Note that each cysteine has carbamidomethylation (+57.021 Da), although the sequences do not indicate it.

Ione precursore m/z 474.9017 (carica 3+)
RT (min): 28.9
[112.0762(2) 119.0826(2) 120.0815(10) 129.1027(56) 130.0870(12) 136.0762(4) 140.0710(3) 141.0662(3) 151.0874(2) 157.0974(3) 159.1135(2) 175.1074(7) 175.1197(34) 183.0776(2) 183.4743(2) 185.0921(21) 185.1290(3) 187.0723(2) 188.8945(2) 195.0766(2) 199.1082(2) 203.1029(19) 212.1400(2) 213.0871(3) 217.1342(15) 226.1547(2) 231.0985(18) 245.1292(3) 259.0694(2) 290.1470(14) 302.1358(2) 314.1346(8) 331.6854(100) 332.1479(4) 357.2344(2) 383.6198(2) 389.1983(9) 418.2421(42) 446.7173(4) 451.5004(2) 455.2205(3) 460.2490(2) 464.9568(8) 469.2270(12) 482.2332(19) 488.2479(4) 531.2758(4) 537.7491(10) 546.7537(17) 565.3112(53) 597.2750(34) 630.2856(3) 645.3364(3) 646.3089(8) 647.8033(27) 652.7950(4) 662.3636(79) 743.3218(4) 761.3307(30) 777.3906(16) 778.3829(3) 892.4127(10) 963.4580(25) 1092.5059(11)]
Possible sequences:
#1 KTTEADDPFKDR, probability 99%
Error: +3.2 ppm
Intensity explained: 84%
Backbone bonds with an ion: 11 of 11
Source protein: SPARC-related modular calcium-binding protein 1 (SMOC1, Q9H4F8)
Protein positions: 299-310
Neutral mass: 1421.683 Da
Order not shown by the fragments: none
Fragment annotation: 120.0815 [immonium F] | 157.0974 [b3-H2O^2] | 175.1074 [internal TT-CO] | 175.1197 [y1] | 185.0921 [internal DP-CO] | 187.0723 [internal AD] | 203.1029 [internal TT] | 212.1400 [b2-H2O] | 213.0871 [internal DP] | 217.1342 [internal PF-CO] | 231.0985 [internal TE] | 245.1292 [internal PF] | 290.1470 [y2] | 302.1358 [internal TEA] | 314.1346 [internal TTE-H2O] | 331.6854 [y5^2] | 332.1479 [internal TTE] | 389.1983 [y6^2] | 418.2421 [y3] | 446.7173 [y7^2] | 460.2490 [b4] | 469.2270 [parent-NH3^3] | 482.2332 [y8^2] | 531.2758 [b5] | 537.7491 [y9-H2O^2] | 546.7537 [y9^2] | 565.3112 [y4] | 597.2750 [y10^2] | 645.3364 [y5-NH3] | 646.3089 [b6] | 647.8033 [y11^2] | 662.3636 [y5] | 743.3218 [b7-H2O] | 761.3307 [b7] | 777.3906 [y6] | 892.4127 [y7] | 963.4580 [y8] | 1092.5059 [y9]

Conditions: Biological source: Homo sapiens. Fragmentation technique: HCD.